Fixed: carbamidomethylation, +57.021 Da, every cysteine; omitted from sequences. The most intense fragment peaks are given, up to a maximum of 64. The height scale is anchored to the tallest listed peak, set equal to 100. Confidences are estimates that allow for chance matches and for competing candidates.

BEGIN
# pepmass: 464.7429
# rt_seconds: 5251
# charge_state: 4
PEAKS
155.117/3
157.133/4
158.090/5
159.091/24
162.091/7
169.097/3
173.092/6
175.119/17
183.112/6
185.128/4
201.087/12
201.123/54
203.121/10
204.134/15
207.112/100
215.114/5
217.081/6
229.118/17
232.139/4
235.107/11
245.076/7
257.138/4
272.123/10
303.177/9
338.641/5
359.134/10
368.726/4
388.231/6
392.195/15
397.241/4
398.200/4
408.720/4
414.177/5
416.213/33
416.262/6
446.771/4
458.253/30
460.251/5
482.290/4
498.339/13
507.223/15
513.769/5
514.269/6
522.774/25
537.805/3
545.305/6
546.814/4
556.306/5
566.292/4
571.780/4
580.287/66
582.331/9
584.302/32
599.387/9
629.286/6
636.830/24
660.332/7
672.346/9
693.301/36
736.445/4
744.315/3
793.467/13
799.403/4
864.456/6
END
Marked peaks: 175.119: y1, 232.139: y2, 303.177: y3, 416.262: y4, 545.305: y5, 660.332: y6, 408.720: y7 2+, 458.253: y8 2+, 522.774: y9 2+, 580.287: y10 2+, 636.830: y11 2+, 672.346: y12 2+, 173.092: b3 2+, 416.213: b4, 257.138: b5 2+, 584.302: b6, 158.090: y1-NH3, 215.114: y2-NH3, 799.403: y7-NH3, 513.769: y9-H2O 2+, 571.780: y10-NH3 2+, 398.200: b4-H2O, 566.292: b6-H2O, 556.306: a6, 514.269: y9-H2O 2+ iso1
Suggested sequence: KSEAPALDEVRDELAGR (very strong, 99%)
Modifications: none
Molecular formula: C77H130N24O29
From protein: Parvulin-like PPIase (SPO0058, Q5LWL7)
Measured neutral mass: 1854.942 Da
Probably mixed in: DLAEAVGHTPLIR, 3+, precursor 464.59. Ions: 229.118: b2, 498.339: y4, 599.387: y5, 736.445: y6, 793.467: y7

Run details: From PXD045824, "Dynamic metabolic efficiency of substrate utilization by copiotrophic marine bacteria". Species listed for the study: Alteromonas macleodii and Ruegeria pomeroyi DSS-3. Sample details: strain: DSS-3; material: cells; medium: acetate. Protein cleavage by trypsin. The instrument in this experiment was Orbitrap Fusion.